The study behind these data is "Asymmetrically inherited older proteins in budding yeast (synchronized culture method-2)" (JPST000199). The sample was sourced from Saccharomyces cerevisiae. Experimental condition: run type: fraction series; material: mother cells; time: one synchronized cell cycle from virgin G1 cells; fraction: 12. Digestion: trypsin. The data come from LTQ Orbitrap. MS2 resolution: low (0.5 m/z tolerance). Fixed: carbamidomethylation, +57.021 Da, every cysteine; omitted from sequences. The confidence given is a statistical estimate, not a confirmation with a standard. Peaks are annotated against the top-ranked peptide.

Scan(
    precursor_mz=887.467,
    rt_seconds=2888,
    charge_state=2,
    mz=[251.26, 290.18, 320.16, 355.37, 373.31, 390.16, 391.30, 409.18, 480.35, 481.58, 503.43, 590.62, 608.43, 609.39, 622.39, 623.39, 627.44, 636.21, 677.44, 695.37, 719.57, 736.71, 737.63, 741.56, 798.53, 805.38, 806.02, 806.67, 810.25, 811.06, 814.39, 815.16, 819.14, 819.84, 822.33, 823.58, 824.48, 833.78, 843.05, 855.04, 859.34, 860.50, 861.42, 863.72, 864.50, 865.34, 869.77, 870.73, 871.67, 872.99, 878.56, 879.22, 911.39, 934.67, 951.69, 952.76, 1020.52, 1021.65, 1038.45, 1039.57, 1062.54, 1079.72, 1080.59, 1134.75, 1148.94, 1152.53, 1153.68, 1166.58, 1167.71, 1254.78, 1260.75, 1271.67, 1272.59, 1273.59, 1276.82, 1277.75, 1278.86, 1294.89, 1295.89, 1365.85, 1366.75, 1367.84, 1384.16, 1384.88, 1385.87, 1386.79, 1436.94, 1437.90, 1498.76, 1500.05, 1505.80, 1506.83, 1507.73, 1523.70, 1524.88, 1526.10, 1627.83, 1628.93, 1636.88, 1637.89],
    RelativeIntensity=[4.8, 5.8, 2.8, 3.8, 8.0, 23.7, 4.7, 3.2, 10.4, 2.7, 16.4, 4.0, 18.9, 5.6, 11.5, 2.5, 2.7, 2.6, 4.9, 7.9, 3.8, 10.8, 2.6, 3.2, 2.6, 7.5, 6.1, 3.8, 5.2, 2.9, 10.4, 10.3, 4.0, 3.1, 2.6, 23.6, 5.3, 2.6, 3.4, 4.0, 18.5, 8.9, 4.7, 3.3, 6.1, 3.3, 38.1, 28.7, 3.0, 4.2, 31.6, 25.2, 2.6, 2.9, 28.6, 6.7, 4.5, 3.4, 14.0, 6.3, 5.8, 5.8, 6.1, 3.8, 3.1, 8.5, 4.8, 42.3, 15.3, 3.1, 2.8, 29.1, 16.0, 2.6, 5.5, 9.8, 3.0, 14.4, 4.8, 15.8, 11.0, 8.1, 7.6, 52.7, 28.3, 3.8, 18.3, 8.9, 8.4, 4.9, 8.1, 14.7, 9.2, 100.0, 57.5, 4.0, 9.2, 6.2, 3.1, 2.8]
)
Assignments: [(622.39, "y5"), (736.71, "y6"), (864.50, "y7"), (951.69, "y8"), (1079.72, "y9"), (1166.58, "y10"), (1294.89, "y11"), (1365.85, "y12"), (1436.94, "y13"), (1523.70, "y14"), (1636.88, "y15"), (819.14, "y15++"), (251.26, "b2"), (480.35, "b5"), (608.43, "b6"), (695.37, "b7"), (823.58, "b8"), (1038.45, "b10"), (1152.53, "b11"), (934.67, "y8-NH3"), (1276.82, "y11-H2O"), (1277.75, "y11-NH3"), (1505.80, "y14-H2O"), (1506.83, "y14-NH3"), (320.16, "b3-H2O"), (677.44, "b7-H2O"), (805.38, "b8-H2O"), (1020.52, "b10-H2O"), (1134.75, "b11-H2O"), (878.56, "prec-H2O++"), (609.39, "b6 13C"), (623.39, "y5 13C"), (737.63, "y6 13C"), (824.48, "b8 13C"), (865.34, "y7 13C"), (952.76, "y8 13C"), (1039.57, "b10 13C"), (1153.68, "b11 13C"), (1167.71, "y10 13C"), (1278.86, "y11-NH3 13C"), (1295.89, "y11 13C"), (1366.75, "y12 13C"), (1437.90, "y13 13C"), (1507.73, "y14-NH3 13C"), (1524.88, "y14 13C"), (1637.89, "y15 13C")]
Assignment: HISAAQSQSQNLINEK[+6.0201]
ID confidence: very strong, 99%
Competing matches: n/a
Chemical formula: C67[13C]6H122N24O27
Calculated monoisotopic mass: 1772.9113 Da
Intensity explained: 55%
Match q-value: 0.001
Species: Saccharomyces cerevisiae
Measured neutral mass: 1772.919 Da